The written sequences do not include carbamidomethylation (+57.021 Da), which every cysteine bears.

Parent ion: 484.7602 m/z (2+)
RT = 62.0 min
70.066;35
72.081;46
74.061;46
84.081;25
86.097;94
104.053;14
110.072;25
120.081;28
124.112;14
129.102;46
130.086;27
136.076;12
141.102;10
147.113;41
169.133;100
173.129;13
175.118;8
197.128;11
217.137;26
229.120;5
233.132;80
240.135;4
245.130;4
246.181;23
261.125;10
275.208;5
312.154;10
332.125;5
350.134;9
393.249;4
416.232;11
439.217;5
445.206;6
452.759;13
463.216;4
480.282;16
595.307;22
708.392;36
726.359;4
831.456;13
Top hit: M[+15.9949]ILDSFVK
Est. probability: 0.99
Competing matches: nothing close
Mods: oxidation on M1; Monoisotopic mass: 967.5049 Da; Error: +1.0 ppm; Matched intensity: 61%; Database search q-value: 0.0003; From protein: Alpha-2-macroglobulin (DPMN_107739, A0A9D4K7I7); Location: 1689-1696; Species: Dreissena polymorpha; Neutral mass: 967.506 Da; Order not shown by the fragments: M1-I2
Fragment matches:
70.066;35 n/a
72.081;46 immonium V
74.061;46 n/a
84.081;25 immonium K-NH3
86.097;94 immonium L/I
104.053;14 immonium M
110.072;25 n/a
120.081;28 immonium F
124.112;14 n/a
129.102;46 y1-H2O+
130.086;27 y1-NH3+
136.076;12 n/a
141.102;10 n/a
147.113;41 y1+
169.133;100 n/a
173.129;13 n/a
175.118;8 n/a
197.128;11 b2-CH4SO+
217.137;26 n/a
229.120;5 internal LD
233.132;80 a2+
240.135;4 n/a
245.130;4 n/a
246.181;23 y2+
261.125;10 b2+
275.208;5 n/a
312.154;10 n/a
332.125;5 internal DSF-H2O
350.134;9 internal DSF
393.249;4 y3+
416.232;11 n/a
439.217;5 n/a
445.206;6 n/a
452.759;13 parent-CH4SO++
463.216;4 internal LDSF
480.282;16 y4+
595.307;22 y5+
708.392;36 y6+
726.359;4 n/a
831.456;13 n/a

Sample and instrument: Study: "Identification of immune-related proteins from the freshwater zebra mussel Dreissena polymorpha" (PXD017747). Organism: Dreissena polymorpha. The proteins underwent trypsin digestion. The peptides were measured on Q Exactive HF.